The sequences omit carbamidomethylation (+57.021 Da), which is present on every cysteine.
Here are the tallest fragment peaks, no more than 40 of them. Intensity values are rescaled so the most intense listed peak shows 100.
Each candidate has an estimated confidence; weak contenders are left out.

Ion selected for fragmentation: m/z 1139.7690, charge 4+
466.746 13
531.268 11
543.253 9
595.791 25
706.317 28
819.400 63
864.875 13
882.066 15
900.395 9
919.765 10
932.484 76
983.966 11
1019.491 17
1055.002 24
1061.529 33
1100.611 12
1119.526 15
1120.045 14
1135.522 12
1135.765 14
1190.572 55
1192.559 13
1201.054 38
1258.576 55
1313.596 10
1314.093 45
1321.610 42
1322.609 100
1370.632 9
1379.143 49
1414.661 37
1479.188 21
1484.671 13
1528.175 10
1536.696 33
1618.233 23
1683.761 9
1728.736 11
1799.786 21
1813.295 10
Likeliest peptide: DRAEAYLIEEMYDEAIQDYEAAQEHNENDQQIREGLEK [0.99]
Mods: none | Calculated monoisotopic mass: 4555.0358 Da | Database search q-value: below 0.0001 | From protein: DnaJ homolog subfamily C member 3 (Dnajc3, Q91YW3) | Location: 345-382 | Protein's organism: Mus musculus | Order taken from the database: D1-A5, Q23-D29, Q30-K38
Interpreted peaks: {"y9": 1100.611, "y16++": 983.966, "y17++": 1019.491, "y18++": 1055.002, "y19++": 1119.526, "y20++": 1201.054, "y21++": 1258.576, "y22++": 1322.609, "y22+++": 882.066, "y23++": 1379.143, "y23+++": 919.765, "y24++": 1414.661, "y25++": 1479.188, "y26++": 1536.696, "y27++": 1618.233, "y28++": 1683.761, "b5": 543.253, "b6": 706.317, "b7": 819.400, "b8": 932.484, "b8++": 466.746, "b9": 1061.529, "b9++": 531.268, "b10": 1190.572, "b10++": 595.791, "b11": 1321.610, "b12": 1484.671, "b14": 1728.736, "b14++": 864.875, "b15": 1799.786, "b15++": 900.395, "y22-H2O++": 1313.596, "y22-NH3++": 1314.093, "y23-NH3++": 1370.632, "y26-NH3++": 1528.175, "prec-NH3++++": 1135.522, "prec-NH3++++ isotope": 1135.765}

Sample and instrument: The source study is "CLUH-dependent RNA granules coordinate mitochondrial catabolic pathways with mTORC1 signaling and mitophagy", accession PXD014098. The sample material stems from Mus musculus. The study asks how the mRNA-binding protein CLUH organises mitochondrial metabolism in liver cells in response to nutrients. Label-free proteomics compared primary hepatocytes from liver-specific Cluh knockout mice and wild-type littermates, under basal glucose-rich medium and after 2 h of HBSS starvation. Sample conditions: material: primary hepatocytes; genotype: liver-specific Cluh knockout. Proteolysis was carried out with trypsin. Tandem mass spectra were obtained on Q Exactive by means of HCD fragmentation.